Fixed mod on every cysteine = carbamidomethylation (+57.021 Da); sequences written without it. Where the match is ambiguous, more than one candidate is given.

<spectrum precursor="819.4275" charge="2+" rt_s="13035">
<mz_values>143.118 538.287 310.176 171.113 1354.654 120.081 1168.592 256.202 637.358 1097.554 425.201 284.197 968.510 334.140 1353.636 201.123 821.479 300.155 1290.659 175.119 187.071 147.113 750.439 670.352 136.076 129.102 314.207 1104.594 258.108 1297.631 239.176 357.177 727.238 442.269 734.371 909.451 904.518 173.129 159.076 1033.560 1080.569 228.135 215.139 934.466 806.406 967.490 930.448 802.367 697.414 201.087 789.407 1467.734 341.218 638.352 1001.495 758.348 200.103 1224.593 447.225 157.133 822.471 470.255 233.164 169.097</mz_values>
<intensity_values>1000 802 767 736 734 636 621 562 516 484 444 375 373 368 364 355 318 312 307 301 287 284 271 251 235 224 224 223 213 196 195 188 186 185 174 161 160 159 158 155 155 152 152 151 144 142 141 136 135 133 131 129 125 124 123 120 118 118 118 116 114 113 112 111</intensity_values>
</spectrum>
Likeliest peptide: GLLGEAEM(ox)ALVLDYK
Confidence: secure, 99%
Close rivals: none
Theoretical neutral mass: 1636.8382 Da | Precursor mass error: +1.4 ppm | Intensity explained: 67% | Bonds covered: 13 of 14 | Neutral mass: 1636.840 Da | Order taken from the database: G1-L2
Identified fragments: 129.102 = y1-H2O | 136.076 = imm. Y | 143.118 = a2 | 147.113 = y1 | 159.076 = int GE-CO | 171.113 = b2 | 187.071 = int GE | 201.087 = int EA | 256.202 = a3 | 258.108 = int GEA | 284.197 = b3 | 300.155 = int LGE | 310.176 = y2 | 341.218 = b4 | 425.201 = y3 | 442.269 = a5 | 470.255 = b5 | 538.287 = y4 | 637.358 = y5 | 734.371 = y13 2+ | 750.439 = y6 | 821.479 = y7 | 904.518 = y8-CH4SO | 968.510 = y8 | 1001.495 = b10 | 1033.560 = y9-CH4SO | 1097.554 = y9 | 1104.594 = y10-CH4SO | 1168.592 = y10 | 1290.659 = y12-CH4SO | 1297.631 = y11 | 1354.654 = y12 | 1467.734 = y13

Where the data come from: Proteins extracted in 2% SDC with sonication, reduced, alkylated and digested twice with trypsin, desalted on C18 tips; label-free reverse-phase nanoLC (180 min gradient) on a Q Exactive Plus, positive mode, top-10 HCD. Recorded for this sample: organism: Synechococcus; treatment: cyanophage infection. The protease here was trypsin. Fragmentation = HCD.